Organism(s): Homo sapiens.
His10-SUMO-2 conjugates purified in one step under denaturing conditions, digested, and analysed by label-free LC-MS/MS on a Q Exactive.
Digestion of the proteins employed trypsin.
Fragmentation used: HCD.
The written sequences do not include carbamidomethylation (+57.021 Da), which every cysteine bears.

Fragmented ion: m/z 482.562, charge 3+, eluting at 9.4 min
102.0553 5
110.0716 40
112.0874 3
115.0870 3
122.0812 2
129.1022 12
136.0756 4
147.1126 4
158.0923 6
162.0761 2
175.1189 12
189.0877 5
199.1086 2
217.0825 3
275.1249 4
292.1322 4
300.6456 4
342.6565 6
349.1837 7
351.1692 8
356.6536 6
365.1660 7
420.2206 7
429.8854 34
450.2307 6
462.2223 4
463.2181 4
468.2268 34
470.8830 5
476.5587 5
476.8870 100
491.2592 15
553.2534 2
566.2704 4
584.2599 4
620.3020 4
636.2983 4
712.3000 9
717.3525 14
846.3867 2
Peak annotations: imm. E (102.0553); imm. R-NH3 (112.0874); y1-NH3 (158.0923); y1 (175.1189); b4-NH3²⁺ (292.1322); b4²⁺ (300.6456); y3 (349.1837); b5-NH3²⁺ (356.6536); b5²⁺ (365.1660); y4 (420.2206); y11³⁺ (429.8854); precursor-H2O³⁺ (476.5587); precursor-NH3³⁺ (476.8870); y5 (491.2592); y10²⁺ (566.2704); b10-NH3²⁺ (584.2599); y6 (620.3020); b5-NH3 (712.3000); y7 (717.3525); y8 (846.3867)
Assignment: (carb)-DREREPEAASSR [0.99]
Share of listed intensity explained: 63%
Backbone bonds with an ion: 9 of 11
Residues whose order the peaks leave open: E3-R4